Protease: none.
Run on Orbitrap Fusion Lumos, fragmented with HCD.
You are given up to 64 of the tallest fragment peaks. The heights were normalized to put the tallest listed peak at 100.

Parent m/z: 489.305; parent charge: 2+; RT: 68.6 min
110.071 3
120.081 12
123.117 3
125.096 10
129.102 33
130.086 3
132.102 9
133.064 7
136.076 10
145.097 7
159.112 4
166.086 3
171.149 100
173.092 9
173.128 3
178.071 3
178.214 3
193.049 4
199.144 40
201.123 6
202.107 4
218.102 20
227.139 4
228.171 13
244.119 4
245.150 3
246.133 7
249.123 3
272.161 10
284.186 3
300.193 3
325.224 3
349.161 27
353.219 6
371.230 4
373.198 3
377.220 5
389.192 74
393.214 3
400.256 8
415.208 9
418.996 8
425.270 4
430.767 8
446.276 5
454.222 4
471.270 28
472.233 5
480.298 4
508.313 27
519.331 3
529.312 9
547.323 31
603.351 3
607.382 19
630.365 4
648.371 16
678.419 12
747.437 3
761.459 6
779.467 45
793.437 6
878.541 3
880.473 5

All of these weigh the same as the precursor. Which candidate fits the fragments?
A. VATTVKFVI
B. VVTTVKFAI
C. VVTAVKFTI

C fits best.

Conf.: 98%
Explained peaks:
* 120.081 = immonium F
* 132.102 = y1
* 171.149 = a2
* 199.144 = b2
* 272.161 = VTA internal
* 300.193 = b3
* 353.219 = b4-H2O
* 371.230 = b4
* 377.220 = KFT internal
* 400.256 = TAVK internal
* 430.767 = y8-H2O++
* 446.276 = AVKF internal
* 480.298 = precursor-H2O++
* 508.313 = y4
* 607.382 = y5
* 678.419 = y6
* 761.459 = y7-H2O
* 779.467 = y7
* 878.541 = y8